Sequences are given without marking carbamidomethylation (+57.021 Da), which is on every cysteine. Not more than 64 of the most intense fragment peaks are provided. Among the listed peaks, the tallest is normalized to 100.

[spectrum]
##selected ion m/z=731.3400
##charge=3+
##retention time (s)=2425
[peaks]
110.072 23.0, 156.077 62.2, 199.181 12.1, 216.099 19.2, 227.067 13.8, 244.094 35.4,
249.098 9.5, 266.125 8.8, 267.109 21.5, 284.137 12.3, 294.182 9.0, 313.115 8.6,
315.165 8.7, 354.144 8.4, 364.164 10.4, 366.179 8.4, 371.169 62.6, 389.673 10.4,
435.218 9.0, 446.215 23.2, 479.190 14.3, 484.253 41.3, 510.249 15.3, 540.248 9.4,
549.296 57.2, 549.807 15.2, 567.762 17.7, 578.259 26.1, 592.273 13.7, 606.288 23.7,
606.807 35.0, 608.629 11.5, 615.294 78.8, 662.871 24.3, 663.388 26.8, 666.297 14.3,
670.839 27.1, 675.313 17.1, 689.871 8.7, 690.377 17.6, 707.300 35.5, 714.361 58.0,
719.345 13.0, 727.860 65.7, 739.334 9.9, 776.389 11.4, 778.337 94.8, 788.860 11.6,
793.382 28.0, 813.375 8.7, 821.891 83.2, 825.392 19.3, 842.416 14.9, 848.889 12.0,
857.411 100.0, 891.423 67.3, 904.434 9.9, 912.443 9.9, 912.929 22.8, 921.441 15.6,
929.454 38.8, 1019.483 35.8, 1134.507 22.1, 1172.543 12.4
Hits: {"DPEHVEALQDQSQVMLSQH as its M+1 isotope": "90%"}
Modifications: none | Matched intensity: 57% | Protein match: Photoreceptor-specific nuclear receptor (NR2E3, Q9Y5X4) | Residues: 338-356 | Protein's organism: Homo sapiens | Residues whose order the peaks leave open: D1-H4
Assignments: 156.077 y1 | 284.137 y2 | 371.169 y3 | 484.253 y4 | 615.294 y5 | 714.361 y6 | 842.416 y7 | 929.454 y8 | 1172.543 y10 | 479.190 b4 | 578.259 b5 | 707.300 b6 | 778.337 b7 | 389.673 b7²⁺ | 891.423 b8 | 446.215 b8²⁺ | 1019.483 b9 | 510.249 b9²⁺ | 1134.507 b10 | 567.762 b10²⁺ | 739.334 b13²⁺ | 266.125 y2-H2O | 267.109 y2-NH3 | 354.144 y3-NH3 | 825.392 y7-NH3 | 666.297 b12-H2O²⁺ | 216.099 internal QS | 244.094 internal QD | 315.165 internal SQV | 364.164 internal PEH | 366.179 internal EHV | 592.273 internal PEHVE | 110.072 imm(H)

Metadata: Species: Homo sapiens. These are HCD spectra.